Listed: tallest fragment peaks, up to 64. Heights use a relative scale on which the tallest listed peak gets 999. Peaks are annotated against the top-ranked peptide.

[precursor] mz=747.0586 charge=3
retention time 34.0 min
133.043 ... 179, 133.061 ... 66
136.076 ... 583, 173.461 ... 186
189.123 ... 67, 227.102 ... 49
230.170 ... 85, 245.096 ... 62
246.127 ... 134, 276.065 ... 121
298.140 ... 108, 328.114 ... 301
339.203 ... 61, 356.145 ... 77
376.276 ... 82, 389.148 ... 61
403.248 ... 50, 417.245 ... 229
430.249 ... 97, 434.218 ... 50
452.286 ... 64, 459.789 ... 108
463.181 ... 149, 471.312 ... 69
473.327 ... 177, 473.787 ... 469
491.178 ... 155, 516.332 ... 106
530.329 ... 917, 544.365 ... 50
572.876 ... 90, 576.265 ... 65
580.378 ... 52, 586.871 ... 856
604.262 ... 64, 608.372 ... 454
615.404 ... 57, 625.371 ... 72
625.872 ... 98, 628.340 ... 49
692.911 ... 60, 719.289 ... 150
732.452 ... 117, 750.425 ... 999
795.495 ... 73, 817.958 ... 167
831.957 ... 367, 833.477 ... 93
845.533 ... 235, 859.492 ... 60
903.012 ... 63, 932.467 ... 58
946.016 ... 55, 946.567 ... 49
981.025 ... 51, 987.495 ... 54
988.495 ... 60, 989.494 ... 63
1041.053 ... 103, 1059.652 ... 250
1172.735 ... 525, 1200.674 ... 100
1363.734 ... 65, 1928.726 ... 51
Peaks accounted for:
Imm-C(cam)	133.043
Imm-Y	136.076
y2	189.123
cleaved tag	230.170
int. DC(+57.02)	276.065
int. PDD	328.114
int. PQL	339.203
int. LDC(+57.02)	389.148
b5^2	417.245
int. PQLL	452.286
b2	471.312
b6^2	473.787
int. PDDY	491.178
b7^2	530.329
a3	580.378
b8^2	586.871
int. PDDYL	604.262
b3	608.372
b10^2	692.911
int. PDDYLD	719.289
b11^2	750.425
b12^2	831.957
b5	833.477
y16-18^2	932.467
b14^2	946.016
b6	946.567
b7	1059.652
b8	1172.735
First choice: (+229.16)-QLHPQLLLPDDYLDC(+57.02)LG (confidence 0.99)
Calculated monoisotopic mass: 2238.1557 Da; Mass error: -0.8 ppm; Cleavages seen: 11 of 16; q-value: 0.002; Protein: Glypican-1 (GPC1, P35052); Species: Homo sapiens; Stretches of unproven order: Q1-L2, P4-Q5, P9-D10, L13-D14, L16-G17

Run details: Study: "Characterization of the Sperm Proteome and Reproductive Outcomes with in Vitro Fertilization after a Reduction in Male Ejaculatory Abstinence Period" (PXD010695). Derived from Homo sapiens. Sample details: material: sperm from semen; clinical group: normal. Cleaved with trypsin. The measurements used Orbitrap Fusion as the mass spectrometer and HCD for fragmentation.